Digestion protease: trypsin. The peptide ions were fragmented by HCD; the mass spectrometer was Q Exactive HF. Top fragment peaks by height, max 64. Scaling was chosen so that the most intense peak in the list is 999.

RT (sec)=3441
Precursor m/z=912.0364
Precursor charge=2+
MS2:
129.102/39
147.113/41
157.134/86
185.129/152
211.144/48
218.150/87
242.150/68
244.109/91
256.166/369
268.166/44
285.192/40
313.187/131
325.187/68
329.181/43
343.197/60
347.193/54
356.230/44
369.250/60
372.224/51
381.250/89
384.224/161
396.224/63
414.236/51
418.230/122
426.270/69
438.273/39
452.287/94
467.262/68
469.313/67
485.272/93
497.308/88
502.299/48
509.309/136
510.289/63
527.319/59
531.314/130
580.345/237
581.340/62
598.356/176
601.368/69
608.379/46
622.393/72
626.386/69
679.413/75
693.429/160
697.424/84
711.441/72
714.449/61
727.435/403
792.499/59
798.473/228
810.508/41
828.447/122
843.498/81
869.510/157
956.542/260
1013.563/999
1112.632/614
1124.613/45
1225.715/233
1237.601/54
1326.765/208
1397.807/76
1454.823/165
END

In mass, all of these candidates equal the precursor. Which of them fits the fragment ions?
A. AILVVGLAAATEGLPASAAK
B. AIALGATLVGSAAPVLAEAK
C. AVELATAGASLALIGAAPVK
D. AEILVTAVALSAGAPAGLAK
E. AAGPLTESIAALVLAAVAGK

Option B: AIALGATLVGSAAPVLAEAK. b and y ions that find a matching peak: 3 for A, 23 for B, 1 for C, 2 for D and 1 for E.

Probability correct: 99%
Annotated peaks: 129.102 -> y_1-H2O | 147.113 -> y_1 | 157.134 -> a_2 | 185.129 -> b_2 | 218.150 -> y_2 | 242.150 -> int ALG | 256.166 -> b_3 | 268.166 -> int APV | 313.187 -> int ALGA | 329.181 -> y_3-H2O | 343.197 -> int LGAT | 347.193 -> y_3 | 369.250 -> b_4 | 381.250 -> int APVL | 418.230 -> y_4 | 426.270 -> b_5 | 469.313 -> a_6 | 497.308 -> b_6 | 510.289 -> int PVLAE | 531.314 -> y_5 | 580.345 -> b_7-H2O | 598.356 -> b_7 | 693.429 -> b_8-H2O | 711.441 -> b_8 | 727.435 -> y_7 | 792.499 -> b_9-H2O | 798.473 -> y_8 | 810.508 -> b_9 | 869.510 -> y_9 | 956.542 -> y_10 | 1013.563 -> y_11 | 1112.632 -> y_12 | 1225.715 -> y_13 | 1326.765 -> y_14 | 1397.807 -> y_15 | 1454.823 -> y_16